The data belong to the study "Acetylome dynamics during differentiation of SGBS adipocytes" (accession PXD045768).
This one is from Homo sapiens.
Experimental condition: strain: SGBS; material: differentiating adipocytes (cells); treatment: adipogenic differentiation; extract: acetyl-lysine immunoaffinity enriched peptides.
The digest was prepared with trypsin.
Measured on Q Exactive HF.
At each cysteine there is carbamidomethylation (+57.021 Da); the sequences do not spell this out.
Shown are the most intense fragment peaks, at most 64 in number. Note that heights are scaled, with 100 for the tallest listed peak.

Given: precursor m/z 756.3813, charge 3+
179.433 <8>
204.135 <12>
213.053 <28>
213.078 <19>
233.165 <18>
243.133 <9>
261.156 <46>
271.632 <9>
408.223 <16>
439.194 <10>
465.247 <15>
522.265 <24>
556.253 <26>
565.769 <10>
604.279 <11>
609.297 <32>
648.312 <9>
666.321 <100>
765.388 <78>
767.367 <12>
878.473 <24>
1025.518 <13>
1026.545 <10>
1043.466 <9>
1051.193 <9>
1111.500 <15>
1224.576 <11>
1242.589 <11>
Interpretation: ELICHNQFSLFLVGSGGFGGK, probability 0.99
Modified residues: only the fixed ones | Molecular formula: C103H155N27O29S | Calculated mass: 2266.1205 Da | Share of listed intensity explained: 72% | Backbone bonds with an ion: 11 of 20 | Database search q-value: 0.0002 | Protein's organism: Homo sapiens | Neutral mass: 2266.122 Da | Residues whose order the peaks leave open: E1-L2, I3-L10, G20-K21
Peak identities: y8 (666.32); y9 (765.39); y3 (261.16); y7 (609.30); b9-18(2+) (556.25); y10 (878.47); y6 (522.27); y4 (408.22); b9-18 (1111.50); y5 (465.25); y2 (204.14); b10 (1242.59); b10-18 (1224.58); b2 (243.13); y8-18 (648.31)